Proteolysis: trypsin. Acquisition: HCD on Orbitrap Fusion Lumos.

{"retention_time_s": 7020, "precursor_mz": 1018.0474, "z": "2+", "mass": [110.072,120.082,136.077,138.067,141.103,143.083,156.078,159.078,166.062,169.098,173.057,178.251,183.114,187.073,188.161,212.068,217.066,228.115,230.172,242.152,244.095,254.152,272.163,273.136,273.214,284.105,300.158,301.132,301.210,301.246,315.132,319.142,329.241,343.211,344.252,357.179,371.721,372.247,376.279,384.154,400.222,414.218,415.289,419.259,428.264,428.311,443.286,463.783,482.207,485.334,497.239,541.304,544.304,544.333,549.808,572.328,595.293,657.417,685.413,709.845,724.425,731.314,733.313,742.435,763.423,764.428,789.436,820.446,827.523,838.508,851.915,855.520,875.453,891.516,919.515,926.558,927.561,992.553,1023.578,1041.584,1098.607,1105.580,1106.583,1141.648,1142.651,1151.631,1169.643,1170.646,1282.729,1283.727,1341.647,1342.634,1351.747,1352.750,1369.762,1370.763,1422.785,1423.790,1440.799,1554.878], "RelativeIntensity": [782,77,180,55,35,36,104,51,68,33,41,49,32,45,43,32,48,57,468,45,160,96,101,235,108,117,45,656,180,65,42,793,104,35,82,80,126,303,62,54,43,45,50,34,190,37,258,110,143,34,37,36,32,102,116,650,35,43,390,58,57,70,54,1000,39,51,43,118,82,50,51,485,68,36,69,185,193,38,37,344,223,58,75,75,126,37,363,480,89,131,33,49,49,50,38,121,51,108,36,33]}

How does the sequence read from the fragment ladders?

The uncharged mass of the precursor at m/z 1018.0474 (2+) is 2034.080 Da.

From a start of water plus a proton (19.018), the y ions read from the C-terminal end:
y2 319.142: +300.124 = tentatively H + Y, or N + W, order unknown
y3 482.207: +163.065 = Y
y4 595.293: +113.086 = L/I
From the final y ion to the full peptide (MH+): 1439.79 = residues not identified by this step

With a proton (1.007) as the starting point, the b ladder from the N-terminus reads:
b1 301.210: +300.203 = A with the terminal +229.16
b2 372.247: +71.037 = A
b3 443.286: +71.039 = A
b4 572.328: +129.042 = E
b5 685.413: +113.085 = L/I
b6 742.435: +57.022 = G
b7 855.520: +113.085 = L/I
b8 926.558: +71.038 = A
b9 1041.584: +115.026 = D
b10 1098.607: +57.023 = G
b11 1169.643: +71.036 = A
b12 1282.729: +113.086 = L/I
b13 1369.762: +87.033 = S
b14 1440.799: +71.037 = A

What the steps support is (tmt)-AAAELGLADGALSALY<300.124>; they leave the rest open. Mass does not tell L from I, so L stands for either.

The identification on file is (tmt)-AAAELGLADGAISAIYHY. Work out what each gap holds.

300.124 = HY (calculated 300.122)
Peptide mass: 2034.062 Da (calculated).

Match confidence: secure, 99%
Peak annotations:
| m/z | ion |
|---|---|
| 742.435 | b6 |
| 319.142 | y2 |
| 110.072 | H immonium |
| 301.132 | y2-H2O |
| 572.328 | b4 |
| 855.520 | b7 |
| 1170.646 | b11 isotope |
| 230.172 | intact tag |
| 685.413 | b5 |
| 1169.643 | b11 |
| 1041.584 | b9 |
| 372.247 | b2 |
| 443.286 | b3 |
| 1098.607 | b10 |
| 927.561 | b8 isotope |
| 926.558 | b8 |
| 136.077 | Y immonium |
| 301.210 | b1 |
| 244.095 | internal-ADG |
| 482.207 | y3 |
| 1283.727 | b12 isotope |
| 273.214 | a1 |
| 544.333 | a4 |
| 272.163 | internal-AIS |
| 254.152 | internal-AIS-H2O |
| 1282.729 | b12 |
| 344.252 | a2 |
| 827.523 | a7 |
| 357.179 | internal-GLAD |
| 1141.648 | a11 |
| 724.425 | b6-H2O |
| 1422.785 | b14-H2O |
| 159.078 | internal-SA |
| 415.289 | a3 |
| 1352.750 | b13-H2O isotope |
| 1351.747 | b13-H2O |
| 300.158 | internal-ELG |
| 187.073 | internal-AD |
| 414.218 | internal-IYH |
| 242.152 | internal-GLA |
| 657.417 | a5 |
| 315.132 | internal-ADGA |
| 173.057 | internal-DG |
| 1369.762 | b13 |
| 1151.631 | b11-H2O |
| 1023.578 | b9-H2O |
| 143.083 | internal-AA |
| 1440.799 | b14 |
| 595.293 | y4 |